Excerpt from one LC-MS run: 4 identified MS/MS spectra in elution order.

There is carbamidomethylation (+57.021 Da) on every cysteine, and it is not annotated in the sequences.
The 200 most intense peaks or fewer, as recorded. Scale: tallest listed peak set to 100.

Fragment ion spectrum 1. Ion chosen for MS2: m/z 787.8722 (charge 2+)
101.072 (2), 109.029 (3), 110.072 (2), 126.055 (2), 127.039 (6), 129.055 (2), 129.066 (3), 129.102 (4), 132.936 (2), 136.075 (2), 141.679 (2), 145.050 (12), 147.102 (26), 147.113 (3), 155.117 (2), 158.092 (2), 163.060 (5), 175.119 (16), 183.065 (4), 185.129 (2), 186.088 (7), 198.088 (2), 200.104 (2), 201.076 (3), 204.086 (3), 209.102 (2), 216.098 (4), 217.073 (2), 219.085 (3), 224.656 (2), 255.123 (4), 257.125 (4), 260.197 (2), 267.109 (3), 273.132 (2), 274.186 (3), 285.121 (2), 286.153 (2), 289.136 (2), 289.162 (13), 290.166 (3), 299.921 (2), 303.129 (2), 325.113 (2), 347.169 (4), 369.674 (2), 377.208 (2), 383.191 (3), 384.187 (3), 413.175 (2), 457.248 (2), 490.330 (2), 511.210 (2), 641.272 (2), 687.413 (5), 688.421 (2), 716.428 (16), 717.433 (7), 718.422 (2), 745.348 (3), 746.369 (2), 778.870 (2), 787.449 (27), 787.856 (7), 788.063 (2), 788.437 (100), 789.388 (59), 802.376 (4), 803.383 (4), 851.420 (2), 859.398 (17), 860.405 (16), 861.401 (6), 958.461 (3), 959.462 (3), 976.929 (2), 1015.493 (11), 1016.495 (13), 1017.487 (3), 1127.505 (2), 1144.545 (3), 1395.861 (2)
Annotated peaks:
y(11) 859.398
y(11) 13C 860.405
y(1) 175.119
y(3) 289.162
y(13) 13C 1016.495
y(13) 1015.493
y(11) 13C2 861.401
b(3) 216.098
y(10) 13C 803.383
y(10) 802.376
y(9) 745.348
y(3) 13C 290.166
y(12) 958.461
y(12) 13C 959.462
b(2) 129.066
b(5)-H2O 413.175
b(4)-H2O 285.121
a(2) 101.072
y(1)-NH3 158.092
b(3)-H2O 198.088
b(4) 303.129
parent-NH3 2+ 778.870
Candidate peptides: {"AGSSQQGVGGGGGGLDGGR selected as M+1": "98%"}

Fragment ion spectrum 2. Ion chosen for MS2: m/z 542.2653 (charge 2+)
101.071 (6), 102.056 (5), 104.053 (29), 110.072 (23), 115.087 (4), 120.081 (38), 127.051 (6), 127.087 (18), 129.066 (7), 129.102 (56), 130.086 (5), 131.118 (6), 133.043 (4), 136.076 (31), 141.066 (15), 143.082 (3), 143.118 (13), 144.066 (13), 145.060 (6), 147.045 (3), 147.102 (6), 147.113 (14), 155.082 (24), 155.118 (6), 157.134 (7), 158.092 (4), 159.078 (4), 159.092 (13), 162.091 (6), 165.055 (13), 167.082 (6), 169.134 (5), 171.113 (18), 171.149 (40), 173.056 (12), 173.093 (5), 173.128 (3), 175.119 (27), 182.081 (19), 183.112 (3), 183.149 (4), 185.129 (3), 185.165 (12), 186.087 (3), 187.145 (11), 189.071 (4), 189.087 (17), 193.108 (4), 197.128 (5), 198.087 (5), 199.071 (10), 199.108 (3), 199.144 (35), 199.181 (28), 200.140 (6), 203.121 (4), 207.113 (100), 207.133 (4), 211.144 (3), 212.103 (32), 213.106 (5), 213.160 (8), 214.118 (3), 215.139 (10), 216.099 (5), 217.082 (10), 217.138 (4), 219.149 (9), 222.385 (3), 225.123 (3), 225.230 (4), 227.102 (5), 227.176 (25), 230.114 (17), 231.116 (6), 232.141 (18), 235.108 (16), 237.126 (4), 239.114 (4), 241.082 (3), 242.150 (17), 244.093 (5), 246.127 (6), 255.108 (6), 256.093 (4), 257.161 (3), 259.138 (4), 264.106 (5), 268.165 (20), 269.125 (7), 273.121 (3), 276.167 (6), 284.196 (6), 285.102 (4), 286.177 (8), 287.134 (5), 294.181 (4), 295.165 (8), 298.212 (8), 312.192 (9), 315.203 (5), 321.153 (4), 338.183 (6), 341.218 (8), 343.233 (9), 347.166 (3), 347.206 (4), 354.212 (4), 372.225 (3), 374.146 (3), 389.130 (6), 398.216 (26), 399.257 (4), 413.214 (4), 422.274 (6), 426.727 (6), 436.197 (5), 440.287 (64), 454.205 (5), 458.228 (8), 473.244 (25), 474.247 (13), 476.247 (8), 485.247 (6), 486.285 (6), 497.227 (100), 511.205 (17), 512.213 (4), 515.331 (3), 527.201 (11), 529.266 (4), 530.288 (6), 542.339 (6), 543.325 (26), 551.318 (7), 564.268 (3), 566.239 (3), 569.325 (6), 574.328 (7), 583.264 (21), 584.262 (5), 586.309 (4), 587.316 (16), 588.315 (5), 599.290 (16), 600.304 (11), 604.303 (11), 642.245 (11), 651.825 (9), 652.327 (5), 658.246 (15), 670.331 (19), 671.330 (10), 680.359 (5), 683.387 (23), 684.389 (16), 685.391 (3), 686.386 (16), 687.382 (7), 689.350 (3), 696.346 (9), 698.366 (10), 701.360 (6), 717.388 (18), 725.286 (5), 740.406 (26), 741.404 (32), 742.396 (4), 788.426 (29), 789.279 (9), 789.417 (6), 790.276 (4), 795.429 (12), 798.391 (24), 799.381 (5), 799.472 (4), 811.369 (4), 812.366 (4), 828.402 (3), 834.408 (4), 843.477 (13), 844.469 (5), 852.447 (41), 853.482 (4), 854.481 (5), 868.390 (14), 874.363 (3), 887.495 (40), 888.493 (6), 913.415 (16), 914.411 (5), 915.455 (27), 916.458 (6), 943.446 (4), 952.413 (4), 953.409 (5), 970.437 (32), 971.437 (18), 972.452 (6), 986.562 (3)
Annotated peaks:
immonium F 120.081
y(9) 970.437
immonium Y 136.076
y(1) 175.119
y(7) 798.391
y(5) 670.331
y(9) 13C 971.437
b(2) 171.113
y(8) 913.415
a(2) 143.118
y(5) 13C 671.330
y(2) 338.183
y(3) 485.247
y(8) 13C 914.411
y(9)-NH3 953.409
y(1)-NH3 158.092
y(2)-NH3 321.153
Candidate peptides: {"LGN[+0.9840]GAANFYR": "90%"}
Precursor mass error: +1.4 ppm

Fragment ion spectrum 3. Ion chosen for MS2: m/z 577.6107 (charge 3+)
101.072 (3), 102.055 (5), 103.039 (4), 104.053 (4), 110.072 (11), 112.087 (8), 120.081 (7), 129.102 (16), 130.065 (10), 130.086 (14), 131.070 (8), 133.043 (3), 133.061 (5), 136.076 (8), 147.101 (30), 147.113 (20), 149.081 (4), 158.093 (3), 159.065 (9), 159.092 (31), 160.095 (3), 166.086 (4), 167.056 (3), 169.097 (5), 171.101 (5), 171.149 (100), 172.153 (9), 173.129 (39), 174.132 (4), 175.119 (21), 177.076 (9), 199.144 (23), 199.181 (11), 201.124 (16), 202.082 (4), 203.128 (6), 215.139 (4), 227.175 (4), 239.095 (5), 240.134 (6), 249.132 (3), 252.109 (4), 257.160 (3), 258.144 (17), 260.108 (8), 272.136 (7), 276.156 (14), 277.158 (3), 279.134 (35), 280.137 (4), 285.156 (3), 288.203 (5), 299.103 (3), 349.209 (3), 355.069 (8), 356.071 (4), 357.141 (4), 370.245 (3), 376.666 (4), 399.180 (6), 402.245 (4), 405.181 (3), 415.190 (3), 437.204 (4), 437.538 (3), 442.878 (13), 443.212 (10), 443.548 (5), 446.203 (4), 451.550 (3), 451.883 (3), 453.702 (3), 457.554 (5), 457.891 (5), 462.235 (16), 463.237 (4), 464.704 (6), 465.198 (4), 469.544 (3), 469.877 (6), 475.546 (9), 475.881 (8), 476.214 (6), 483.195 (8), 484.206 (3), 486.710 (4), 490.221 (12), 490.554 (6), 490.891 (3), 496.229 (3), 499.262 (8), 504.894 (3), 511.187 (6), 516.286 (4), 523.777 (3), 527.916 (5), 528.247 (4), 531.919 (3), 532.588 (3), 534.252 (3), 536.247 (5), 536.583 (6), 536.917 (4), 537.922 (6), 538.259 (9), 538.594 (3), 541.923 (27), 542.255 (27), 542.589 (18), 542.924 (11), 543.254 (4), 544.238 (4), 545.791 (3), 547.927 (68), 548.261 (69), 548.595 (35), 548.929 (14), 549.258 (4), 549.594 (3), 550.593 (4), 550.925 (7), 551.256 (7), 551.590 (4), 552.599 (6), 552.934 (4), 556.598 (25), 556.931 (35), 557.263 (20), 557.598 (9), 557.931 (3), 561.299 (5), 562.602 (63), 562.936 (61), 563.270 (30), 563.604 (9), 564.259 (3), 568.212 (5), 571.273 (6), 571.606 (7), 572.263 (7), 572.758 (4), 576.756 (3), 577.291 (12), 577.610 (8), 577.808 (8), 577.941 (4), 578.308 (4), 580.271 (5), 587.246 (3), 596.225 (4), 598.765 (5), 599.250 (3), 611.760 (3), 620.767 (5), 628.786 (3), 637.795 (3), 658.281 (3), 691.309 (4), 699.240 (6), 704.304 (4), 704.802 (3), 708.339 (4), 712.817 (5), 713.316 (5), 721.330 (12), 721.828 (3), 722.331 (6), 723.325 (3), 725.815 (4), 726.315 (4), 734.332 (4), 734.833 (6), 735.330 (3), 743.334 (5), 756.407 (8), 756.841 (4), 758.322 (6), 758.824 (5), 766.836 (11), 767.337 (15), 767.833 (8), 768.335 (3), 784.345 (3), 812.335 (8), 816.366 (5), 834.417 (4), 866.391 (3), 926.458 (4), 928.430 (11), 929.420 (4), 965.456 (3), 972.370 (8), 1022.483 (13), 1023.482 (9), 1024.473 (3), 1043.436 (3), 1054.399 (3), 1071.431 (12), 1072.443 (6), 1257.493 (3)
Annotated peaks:
a(2) 171.149
immonium W 159.092
b(2) 199.144
y(1) 147.113
y(2)-H2O 258.144
y(1)-H2O 129.102
y(3) 462.235
y(13) 2+ 13C 767.337
y(2) 276.156
y(1)-NH3 130.086
y(8) 1022.483
y(5) 721.330
y(13) 2+ 766.836
immonium H 110.072
a(2) 13C 172.153
y(8) 13C 1023.482
y(13) 2+ 13C2 767.833
parent-H2O 3+ 571.606
b(6) 572.263
y(5) 13C 722.331
y(9)-H2O 2+ 571.273
y(13)-NH3 2+ 758.322
y(14) 2+ 816.366
y(13)-NH3 2+ 13C 758.824
immonium E 102.055
y(9) 2+ 580.271
y(4) 561.299
y(3) 13C 463.237
immonium M 104.053
b(7)-H2O 691.309
y(6) 834.417
y(5)-NH3 704.304
y(12) 2+ 723.325
y(13) 2+ 13C3 768.335
b(14)-NH3 2+ 784.345
y(10)-NH3 2+ 628.786
y(7) 965.456
y(2) 13C 277.158
immonium W 13C 160.095
immonium C(cam) 133.043
Candidate peptides: {"VVSGDNHGMICVWEK": "90%"}
Precursor mass error: +10.8 ppm

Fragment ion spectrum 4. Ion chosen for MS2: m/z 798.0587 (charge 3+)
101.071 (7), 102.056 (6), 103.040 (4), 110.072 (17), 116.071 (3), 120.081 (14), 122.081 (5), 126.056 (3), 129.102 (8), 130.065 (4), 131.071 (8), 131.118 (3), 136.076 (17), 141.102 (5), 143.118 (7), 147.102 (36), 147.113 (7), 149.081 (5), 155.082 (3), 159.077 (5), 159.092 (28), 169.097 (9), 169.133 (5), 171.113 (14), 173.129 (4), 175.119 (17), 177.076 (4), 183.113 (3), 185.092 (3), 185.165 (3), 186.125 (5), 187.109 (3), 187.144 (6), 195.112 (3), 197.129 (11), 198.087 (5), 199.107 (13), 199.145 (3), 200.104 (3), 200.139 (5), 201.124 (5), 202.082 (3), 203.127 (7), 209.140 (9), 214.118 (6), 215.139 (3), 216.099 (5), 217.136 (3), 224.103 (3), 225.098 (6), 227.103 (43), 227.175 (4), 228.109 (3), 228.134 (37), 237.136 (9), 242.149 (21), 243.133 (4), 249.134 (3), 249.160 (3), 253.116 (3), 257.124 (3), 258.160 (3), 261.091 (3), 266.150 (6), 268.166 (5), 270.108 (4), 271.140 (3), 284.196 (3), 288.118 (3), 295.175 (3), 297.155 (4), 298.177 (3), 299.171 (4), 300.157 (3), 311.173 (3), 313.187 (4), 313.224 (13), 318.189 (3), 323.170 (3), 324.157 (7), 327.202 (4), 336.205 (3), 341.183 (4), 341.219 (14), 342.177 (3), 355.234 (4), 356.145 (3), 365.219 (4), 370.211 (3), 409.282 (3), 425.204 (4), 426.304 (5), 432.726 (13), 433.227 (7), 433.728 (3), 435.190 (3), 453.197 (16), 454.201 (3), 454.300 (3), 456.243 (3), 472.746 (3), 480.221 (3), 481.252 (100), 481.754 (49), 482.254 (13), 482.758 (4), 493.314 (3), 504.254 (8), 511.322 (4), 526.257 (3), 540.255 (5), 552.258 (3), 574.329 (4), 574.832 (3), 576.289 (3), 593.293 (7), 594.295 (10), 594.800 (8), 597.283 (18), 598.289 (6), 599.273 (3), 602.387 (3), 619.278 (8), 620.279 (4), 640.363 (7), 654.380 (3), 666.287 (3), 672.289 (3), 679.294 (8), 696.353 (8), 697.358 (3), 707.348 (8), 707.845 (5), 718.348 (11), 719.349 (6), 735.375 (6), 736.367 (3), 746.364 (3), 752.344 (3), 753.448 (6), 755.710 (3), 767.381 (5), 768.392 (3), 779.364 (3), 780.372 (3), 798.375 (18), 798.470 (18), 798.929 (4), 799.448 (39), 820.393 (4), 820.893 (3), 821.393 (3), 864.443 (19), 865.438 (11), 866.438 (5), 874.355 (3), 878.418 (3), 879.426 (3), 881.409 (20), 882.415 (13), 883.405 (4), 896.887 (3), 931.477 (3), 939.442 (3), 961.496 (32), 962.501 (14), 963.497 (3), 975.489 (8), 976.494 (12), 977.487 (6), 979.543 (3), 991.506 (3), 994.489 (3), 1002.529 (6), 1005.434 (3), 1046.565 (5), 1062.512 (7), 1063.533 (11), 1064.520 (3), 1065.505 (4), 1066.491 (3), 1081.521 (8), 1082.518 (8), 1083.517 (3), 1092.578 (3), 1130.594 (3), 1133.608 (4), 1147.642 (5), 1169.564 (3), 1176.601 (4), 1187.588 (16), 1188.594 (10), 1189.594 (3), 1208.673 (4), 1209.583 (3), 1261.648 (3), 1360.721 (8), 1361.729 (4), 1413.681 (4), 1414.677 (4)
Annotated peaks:
b(2) 242.149
y(7) 881.409
y(1) 175.119
immonium Y 136.076
immonium F 120.081
y(7) 13C 882.415
y(8)-H2O 976.494
y(6) 718.348
y(9)-H2O 1063.533
y(4) 504.254
y(5) 619.278
y(9) 1081.521
y(9) 13C 1082.518
immonium Q 101.071
y(6) 13C 719.349
y(5) 13C 620.279
b(10)-H2O 1065.505
y(8) 994.489
y(16)-H2O 2+ 878.418
b(3) 370.211
y(10) 1209.583
b(10)-NH3 1066.491
b(8) 939.442
y(14)-H2O 2+ 746.364
y(9) 13C2 1083.517
Candidate peptides: {"LQQFTYTGGSVQSIYVDNTNR selected as M+1": "90%"}

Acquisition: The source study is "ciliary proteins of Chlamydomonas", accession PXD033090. The sample analysed here came from Chlamydomonas reinhardtii. Recorded for this sample: strain: 21gr (CC-1690, mt+); genotype: wild type; material: cilia. Digested with trypsin. The mass spectrometer used was Q Exactive HF, with HCD as the fragmentation method.